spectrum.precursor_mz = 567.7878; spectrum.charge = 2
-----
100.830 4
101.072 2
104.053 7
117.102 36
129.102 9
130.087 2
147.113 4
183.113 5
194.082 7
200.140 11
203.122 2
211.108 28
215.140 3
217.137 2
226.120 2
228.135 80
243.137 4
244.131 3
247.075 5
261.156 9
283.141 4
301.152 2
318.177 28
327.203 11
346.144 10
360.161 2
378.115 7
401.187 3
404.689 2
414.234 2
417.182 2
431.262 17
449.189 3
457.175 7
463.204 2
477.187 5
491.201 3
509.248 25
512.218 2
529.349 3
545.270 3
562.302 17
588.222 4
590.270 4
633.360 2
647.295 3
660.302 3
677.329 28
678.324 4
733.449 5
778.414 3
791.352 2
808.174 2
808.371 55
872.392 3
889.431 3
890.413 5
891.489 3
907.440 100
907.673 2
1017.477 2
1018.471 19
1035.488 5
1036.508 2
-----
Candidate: VQVMDMLGNK
Match probability: 99%
Formula: C47H83N13O15S2
Calculated mass: 1133.5573 Da
Error: +3.3 ppm
Explained intensity: 80%
Cleavages seen: 9 of 9
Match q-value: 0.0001
Organism: Methanococcus maripaludis
Fragment annotation:
101.072,immonium Q
104.053,immonium M
129.102,y1-18
130.087,y1-17
147.113,y1
200.140,a2
211.108,b2-17
228.135,b2
244.131,y2-17
247.075,int. MD
261.156,y2
301.152,y3-17
318.177,y3
327.203,b3
346.144,int. VMD
360.161,int. DML
378.115,int. MDM
404.689,y7^2
414.234,y4-17
417.182,int. DMLG
431.262,y4
477.187,int. VMDM
491.201,int. MDML
509.248,y9-18^2
562.302,y5
660.302,y6-17
677.329,y6
808.371,y7
889.431,y8-18
890.413,y8-17
907.440,y8
1017.477,y9-18
1018.471,y9-17
1035.488,y9

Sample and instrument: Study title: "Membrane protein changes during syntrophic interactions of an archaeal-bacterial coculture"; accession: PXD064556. The study's record names Nitratidesulfovibrio vulgaris str. Hildenborough and Methanococcus maripaludis S2. The sample: treatment: monoculture; material: whole cells; medium: CCMA medium, anaerobic, 37 °C; time: stationary phase. The enzyme used for digestion was trypsin. Spectra were acquired by HCD fragmentation; the instrument was Orbitrap Exploris 480.